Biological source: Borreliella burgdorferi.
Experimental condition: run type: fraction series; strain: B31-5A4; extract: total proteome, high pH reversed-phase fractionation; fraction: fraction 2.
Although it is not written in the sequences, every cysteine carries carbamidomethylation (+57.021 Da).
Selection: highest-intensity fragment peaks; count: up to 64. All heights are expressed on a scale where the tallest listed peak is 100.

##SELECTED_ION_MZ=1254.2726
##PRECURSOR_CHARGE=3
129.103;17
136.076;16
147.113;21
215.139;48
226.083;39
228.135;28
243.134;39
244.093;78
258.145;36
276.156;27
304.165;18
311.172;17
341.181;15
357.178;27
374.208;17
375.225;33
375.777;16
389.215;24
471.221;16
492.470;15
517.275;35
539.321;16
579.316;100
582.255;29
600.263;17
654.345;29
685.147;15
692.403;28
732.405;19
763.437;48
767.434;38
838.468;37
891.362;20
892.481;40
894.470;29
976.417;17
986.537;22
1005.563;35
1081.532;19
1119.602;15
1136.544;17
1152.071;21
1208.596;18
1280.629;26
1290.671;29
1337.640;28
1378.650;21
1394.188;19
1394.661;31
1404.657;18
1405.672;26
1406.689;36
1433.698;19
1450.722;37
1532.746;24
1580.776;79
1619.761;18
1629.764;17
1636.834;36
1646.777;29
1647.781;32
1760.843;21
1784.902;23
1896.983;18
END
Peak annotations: 129.103 [y1-H2O]; 136.076 [Y immonium]; 147.113 [y1]; 215.139 [int(TI)]; 226.083 [b2-H2O]; 228.135 [int(NI)]; 243.134 [int(EI)]; 244.093 [b2]; 258.145 [y2-NH3]; 357.178 [b3]; 374.208 [int(PYL)]; 389.215 [y3]; 471.221 [b4]; 517.275 [y5]; 582.255 [b5-H2O]; 600.263 [b5]; 894.470 [y8]; 1208.596 [y11]; 1337.640 [y23^2]; 1394.188 [y24^2]; 1450.722 [y13]; 1580.776 [y27^2]; 1636.834 [y15]; 1896.983 [y17]
Sequences that fit:
  ENINEPYLLNEEFEEIFSVNKQGEYTIGANQK via the M+1 peak [fairly high, 90%]
Modifications: none; Elemental formula: C167H251N41O58; Measured neutral mass: 3759.796 Da (M+1 peak); Residues the ladder does not order: E1-N2, P6-L8, N10-E15, I16-F17, S18-V19, N20-K21, Q22-E24, Y25-I27, G28-A29, N30-Q31